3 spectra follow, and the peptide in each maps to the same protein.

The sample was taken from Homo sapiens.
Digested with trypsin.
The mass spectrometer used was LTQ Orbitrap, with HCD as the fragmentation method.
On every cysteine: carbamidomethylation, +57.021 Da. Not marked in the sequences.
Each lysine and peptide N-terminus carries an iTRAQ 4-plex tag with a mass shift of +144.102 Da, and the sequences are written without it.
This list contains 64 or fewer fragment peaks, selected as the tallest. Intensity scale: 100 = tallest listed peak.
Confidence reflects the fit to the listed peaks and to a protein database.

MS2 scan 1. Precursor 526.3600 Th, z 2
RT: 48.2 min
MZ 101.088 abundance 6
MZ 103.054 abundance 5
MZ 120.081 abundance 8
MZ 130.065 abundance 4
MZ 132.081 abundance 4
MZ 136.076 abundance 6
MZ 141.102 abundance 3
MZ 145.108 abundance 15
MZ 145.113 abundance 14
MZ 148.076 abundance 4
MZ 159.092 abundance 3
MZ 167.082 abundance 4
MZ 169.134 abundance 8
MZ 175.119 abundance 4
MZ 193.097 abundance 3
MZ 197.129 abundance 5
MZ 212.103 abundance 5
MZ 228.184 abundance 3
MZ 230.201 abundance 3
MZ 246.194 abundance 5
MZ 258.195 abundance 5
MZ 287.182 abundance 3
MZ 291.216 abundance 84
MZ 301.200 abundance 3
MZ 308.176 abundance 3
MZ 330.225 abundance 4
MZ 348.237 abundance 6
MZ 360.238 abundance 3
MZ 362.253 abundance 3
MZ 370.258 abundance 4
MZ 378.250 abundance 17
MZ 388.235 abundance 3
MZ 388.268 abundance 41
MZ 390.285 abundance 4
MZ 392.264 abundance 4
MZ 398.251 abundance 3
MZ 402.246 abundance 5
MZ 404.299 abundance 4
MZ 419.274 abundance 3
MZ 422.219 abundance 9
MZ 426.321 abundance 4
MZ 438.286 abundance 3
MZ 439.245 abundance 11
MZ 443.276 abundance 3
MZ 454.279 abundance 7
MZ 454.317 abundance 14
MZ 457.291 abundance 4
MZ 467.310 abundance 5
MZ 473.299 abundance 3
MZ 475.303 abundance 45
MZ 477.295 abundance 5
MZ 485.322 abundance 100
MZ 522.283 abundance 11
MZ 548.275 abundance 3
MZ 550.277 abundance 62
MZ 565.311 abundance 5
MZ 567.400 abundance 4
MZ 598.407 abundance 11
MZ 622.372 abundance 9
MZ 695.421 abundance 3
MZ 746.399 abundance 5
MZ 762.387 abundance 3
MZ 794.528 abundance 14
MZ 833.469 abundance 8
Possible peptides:
1. LPVLPPK (0.98)
Peak labels: {"y1 +K": 291.216, "y2 +P": 388.268, "y3 +P": 485.322, "y4 +L": 598.407, "y6 +PV": 794.528, "b1 +L": 258.195, "b3 +PV": 454.317, "b4 +L": 567.400, "y2-H2O": 370.258, "y3-H2O": 467.310, "a1": 230.201, "a3": 426.321, "PV-CO internal": 169.134, "PV internal": 197.129}

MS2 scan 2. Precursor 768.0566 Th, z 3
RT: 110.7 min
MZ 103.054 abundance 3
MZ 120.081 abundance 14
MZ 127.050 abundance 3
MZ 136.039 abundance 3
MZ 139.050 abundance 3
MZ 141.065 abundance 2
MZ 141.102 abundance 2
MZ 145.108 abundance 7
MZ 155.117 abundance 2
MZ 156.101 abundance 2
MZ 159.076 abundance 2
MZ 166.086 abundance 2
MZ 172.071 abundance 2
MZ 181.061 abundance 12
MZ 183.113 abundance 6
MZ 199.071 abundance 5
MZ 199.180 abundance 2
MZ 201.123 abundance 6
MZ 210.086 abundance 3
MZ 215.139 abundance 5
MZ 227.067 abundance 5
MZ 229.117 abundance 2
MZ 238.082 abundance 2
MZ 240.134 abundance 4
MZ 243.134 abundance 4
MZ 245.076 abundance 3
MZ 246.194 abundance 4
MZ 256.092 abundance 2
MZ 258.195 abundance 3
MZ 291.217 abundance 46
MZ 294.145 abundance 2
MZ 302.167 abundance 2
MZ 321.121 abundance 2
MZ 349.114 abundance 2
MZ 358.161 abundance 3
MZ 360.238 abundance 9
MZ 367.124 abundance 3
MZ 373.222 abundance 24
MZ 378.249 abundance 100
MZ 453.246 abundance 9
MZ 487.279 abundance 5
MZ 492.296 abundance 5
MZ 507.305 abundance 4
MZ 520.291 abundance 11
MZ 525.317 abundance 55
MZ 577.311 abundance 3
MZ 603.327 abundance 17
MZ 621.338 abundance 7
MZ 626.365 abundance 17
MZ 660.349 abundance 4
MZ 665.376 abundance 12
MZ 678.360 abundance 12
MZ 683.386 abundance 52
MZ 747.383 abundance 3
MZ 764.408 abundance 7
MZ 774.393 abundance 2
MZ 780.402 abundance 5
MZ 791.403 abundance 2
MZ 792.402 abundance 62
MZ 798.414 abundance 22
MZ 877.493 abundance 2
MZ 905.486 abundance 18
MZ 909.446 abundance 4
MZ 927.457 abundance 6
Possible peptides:
1. LDFTGNLIEDIEDGTFSK (0.90)
Peak labels: {"y1 +K": 291.217, "y2 +S": 378.249, "y3 +F": 525.317, "y4 +T": 626.365, "y5 +G": 683.386, "y6 +D": 798.414, "y7 +E": 927.457, "b1 +L": 258.195, "b2 +D": 373.222, "b3 +F": 520.291, "b4 +T": 621.338, "b5 +G": 678.360, "b6 +N": 792.402, "b7 +L": 905.486, "y2-H2O": 360.238, "y3-H2O": 507.305, "y5-H2O": 665.376, "y6-H2O": 780.402, "y7-H2O": 909.446, "y12-NH3 2+": 747.383, "b4-H2O": 603.327, "b5-H2O": 660.349, "b6-H2O": 774.393, "a3": 492.296, "a6": 764.408, "a7": 877.493, "TG-H2O internal": 141.065, "TG internal": 159.076, "GN internal": 172.071, "DI-CO internal": 201.123, "IE-CO internal": 215.139, "ED-H2O internal": 227.067, "DI internal": 229.117, "IE internal": 243.134, "ED internal": 245.076, "IED internal": 358.161, "immonium F": 120.081, "whole tag": 145.108}

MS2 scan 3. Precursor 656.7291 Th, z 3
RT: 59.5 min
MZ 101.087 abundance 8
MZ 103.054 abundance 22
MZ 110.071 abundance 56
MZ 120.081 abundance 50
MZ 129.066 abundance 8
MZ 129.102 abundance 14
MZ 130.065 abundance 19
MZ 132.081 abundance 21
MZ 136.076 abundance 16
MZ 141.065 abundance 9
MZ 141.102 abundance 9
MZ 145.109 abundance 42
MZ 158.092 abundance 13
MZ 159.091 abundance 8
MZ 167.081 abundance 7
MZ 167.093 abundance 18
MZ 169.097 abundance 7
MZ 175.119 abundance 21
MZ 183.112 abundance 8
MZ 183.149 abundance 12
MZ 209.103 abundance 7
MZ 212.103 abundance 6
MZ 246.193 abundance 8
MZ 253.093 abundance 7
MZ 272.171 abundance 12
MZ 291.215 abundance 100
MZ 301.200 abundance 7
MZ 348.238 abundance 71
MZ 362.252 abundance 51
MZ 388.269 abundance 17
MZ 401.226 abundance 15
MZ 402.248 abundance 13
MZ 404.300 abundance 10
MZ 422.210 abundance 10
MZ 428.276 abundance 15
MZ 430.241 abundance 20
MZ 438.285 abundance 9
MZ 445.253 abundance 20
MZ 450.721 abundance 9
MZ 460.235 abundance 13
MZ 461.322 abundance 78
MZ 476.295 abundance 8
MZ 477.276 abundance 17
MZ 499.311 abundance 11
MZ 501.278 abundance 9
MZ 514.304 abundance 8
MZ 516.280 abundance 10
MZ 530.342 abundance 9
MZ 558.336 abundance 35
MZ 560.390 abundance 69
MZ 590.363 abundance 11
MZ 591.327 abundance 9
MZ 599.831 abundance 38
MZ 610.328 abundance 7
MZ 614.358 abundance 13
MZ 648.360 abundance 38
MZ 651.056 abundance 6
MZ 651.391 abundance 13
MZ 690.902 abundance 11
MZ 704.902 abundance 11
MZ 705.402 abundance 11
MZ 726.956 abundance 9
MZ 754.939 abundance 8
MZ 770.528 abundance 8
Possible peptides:
1. IEEIRLEGNPIVLGK (0.99)
Peak labels: {"y1 +K": 291.215, "y2 +G": 348.238, "y3 +L": 461.322, "y4 +V": 560.390, "y6 +PI": 770.528, "y12 2+": 726.956, "b3 +IEE": 516.280, "b7 2+": 514.304, "b9 2+ +GN": 599.831, "b10 2+ +P": 648.360, "b11 2+ +I": 704.902, "parent-NH3 3+": 651.056, "whole tag": 145.109, "parent-NH3 3+ 13C": 651.391, "b11 2+ 13C": 705.402}

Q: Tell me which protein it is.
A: Mimecan (OGN, P20774).

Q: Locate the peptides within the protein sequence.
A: LDFTGNLIEDIEDGTFSK (148-165), LPVLPPK (182-188), IEEIRLEGNPIVLGK (267-281).

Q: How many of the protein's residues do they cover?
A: Coverage: 40 of 298 residues, 13%.